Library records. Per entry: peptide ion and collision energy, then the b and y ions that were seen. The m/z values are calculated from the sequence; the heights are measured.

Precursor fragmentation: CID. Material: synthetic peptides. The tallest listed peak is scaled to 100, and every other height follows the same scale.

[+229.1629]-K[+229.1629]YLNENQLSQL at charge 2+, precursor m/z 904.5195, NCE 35
```
  mz 347.193 intens 1 <y3>
  mz 553.834 intens 5 <b5++>
  mz 587.428 intens 8 <b1>
  mz 588.335 intens 2 <y5>
  mz 610.856 intens 13 <b6++>
  mz 674.885 intens 92 <b7++>
  mz 702.378 intens 1 <y6>
  mz 731.427 intens 100 <b8++>
  mz 750.491 intens 5 <b2>
  mz 774.943 intens 72 <b9++>
  mz 831.421 intens 12 <y7>
  mz 838.972 intens 98 <b10++>
  mz 863.576 intens 10 <b3>
  mz 945.464 intens 1 <y8>
  mz 977.618 intens 7 <b4>
  mz 1106.661 intens 12 <b5>
  mz 1220.704 intens 8 <b6>
  mz 1221.611 intens 6 <y10>
  mz 1348.763 intens 8 <b7>
  mz 1461.847 intens 9 <b8>
  mz 1548.879 intens 7 <b9>
```

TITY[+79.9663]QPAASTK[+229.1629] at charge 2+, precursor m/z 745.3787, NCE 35
```
  mz 316.187 intens 2 <b3>
  mz 376.276 intens 16 <y1>
  mz 402.245 intens 2 <y6++>
  mz 466.274 intens 3 <y7++>
  mz 477.323 intens 12 <y2>
  mz 559.216 intens 7 <b4>
  mz 564.355 intens 29 <y3>
  mz 587.789 intens 4 <y8++>
  mz 635.393 intens 20 <y4>
  mz 638.313 intens 33 <y9++>
  mz 687.275 intens 52 <b5>
  mz 694.855 intens 4 <y10++>
  mz 706.430 intens 15 <y5>
  mz 784.328 intens 2 <b6>
  mz 803.482 intens 100 <y6>
  mz 855.365 intens 8 <b7>
  mz 926.402 intens 14 <b8>
  mz 931.541 intens 18 <y7>
  mz 1013.434 intens 3 <b9>
  mz 1114.482 intens 4 <b10>
  mz 1174.571 intens 4 <y8>
  mz 1275.618 intens 3 <y9>
```

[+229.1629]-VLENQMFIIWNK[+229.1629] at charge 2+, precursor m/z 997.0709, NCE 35
```
  mz 329.239 intens 20 <b1>
  mz 376.276 intens 20 <y1>
  mz 442.323 intens 20 <b2>
  mz 490.319 intens 31 <y2>
  mz 571.365 intens 36 <b3>
  mz 676.398 intens 100 <y3>
  mz 685.408 intens 20 <b4>
  mz 789.482 intens 77 <y4>
  mz 813.467 intens 46 <b5>
  mz 902.566 intens 39 <y5>
  mz 944.507 intens 49 <b6>
  mz 1049.635 intens 47 <y6>
  mz 1091.576 intens 67 <b7>
  mz 1180.675 intens 37 <y7>
  mz 1204.660 intens 86 <b8>
  mz 1308.734 intens 18 <y8>
  mz 1317.744 intens 85 <b9>
  mz 1422.776 intens 43 <y9>
  mz 1503.823 intens 15 <b10>
  mz 1551.819 intens 24 <y10>
  mz 1617.866 intens 12 <b11>
  mz 1664.903 intens 36 <y11>
```

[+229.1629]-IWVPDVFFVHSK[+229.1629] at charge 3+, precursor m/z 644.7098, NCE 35
```
  mz 300.687 intens 29 <y3++>
  mz 343.254 intens 5 <b1>
  mz 350.221 intens 8 <y4++>
  mz 376.276 intens 24 <y1>
  mz 423.755 intens 12 <y5++>
  mz 463.308 intens 93 <y2>
  mz 497.290 intens 8 <y6++>
  mz 529.334 intens 8 <b2>
  mz 546.824 intens 55 <y7++>
  mz 600.367 intens 100 <y3>
  mz 628.402 intens 32 <b3>
  mz 652.864 intens 9 <y9++>
  mz 699.435 intens 28 <y4>
  mz 702.398 intens 4 <y10++>
  mz 735.411 intens 31 <b10++>
  mz 778.927 intens 20 <b11++>
  mz 795.438 intens 10 <y11++>
  mz 840.482 intens 56 <b5>
  mz 846.503 intens 13 <y5>
  mz 939.550 intens 45 <b6>
  mz 993.572 intens 3 <y6>
  mz 1086.619 intens 33 <b7>
  mz 1233.687 intens 13 <b8>
  mz 1304.720 intens 3 <y9>
  mz 1332.755 intens 21 <b9>
```

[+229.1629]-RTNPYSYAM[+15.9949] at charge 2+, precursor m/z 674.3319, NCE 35
```
  mz 237.090 intens 9 <y2>
  mz 386.271 intens 6 <b1>
  mz 400.154 intens 7 <y3>
  mz 474.759 intens 28 <b6++>
  mz 487.319 intens 8 <b2>
  mz 556.290 intens 54 <b7++>
  mz 591.809 intens 100 <b8++>
  mz 601.362 intens 47 <b3>
  mz 650.249 intens 4 <y5>
  mz 698.415 intens 2 <b4>
  mz 747.302 intens 18 <y6>
  mz 861.478 intens 20 <b5>
  mz 948.510 intens 16 <b6>
  mz 1111.573 intens 18 <b7>
  mz 1182.610 intens 22 <b8>
```

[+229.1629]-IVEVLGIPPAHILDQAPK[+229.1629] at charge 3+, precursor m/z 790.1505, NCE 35
```
  mz 343.254 intens 3 <b1>
  mz 376.276 intens 10 <y1>
  mz 442.323 intens 2 <b2>
  mz 473.328 intens 70 <y2>
  mz 544.366 intens 17 <y3>
  mz 571.365 intens 7 <b3>
  mz 575.843 intens 7 <y8++>
  mz 611.361 intens 1 <y9++>
  mz 659.888 intens 2 <y10++>
  mz 670.434 intens 14 <b4>
  mz 672.424 intens 32 <y4>
  mz 678.416 intens 73 <b11++>
  mz 708.414 intens 100 <y11++>
  mz 734.958 intens 57 <b12++>
  mz 764.956 intens 3 <y12++>
  mz 783.518 intens 3 <b5>
  mz 840.539 intens 36 <b6>
  mz 849.014 intens 54 <b14++>
  mz 850.009 intens 12 <y14++>
  mz 899.543 intens 5 <y15++>
  mz 900.535 intens 36 <y6>
  mz 913.043 intens 18 <b15++>
  mz 948.561 intens 69 <b16++>
  mz 953.623 intens 82 <b7>
  mz 964.064 intens 2 <y16++>
  mz 997.088 intens 2 <b17++>
  mz 1013.619 intens 17 <y7>
  mz 1050.676 intens 1 <b8>
  mz 1150.678 intens 4 <y8>
  mz 1218.766 intens 2 <b10>
  mz 1221.715 intens 1 <y9>
  mz 1318.768 intens 4 <y10>
  mz 1415.821 intens 6 <y11>
```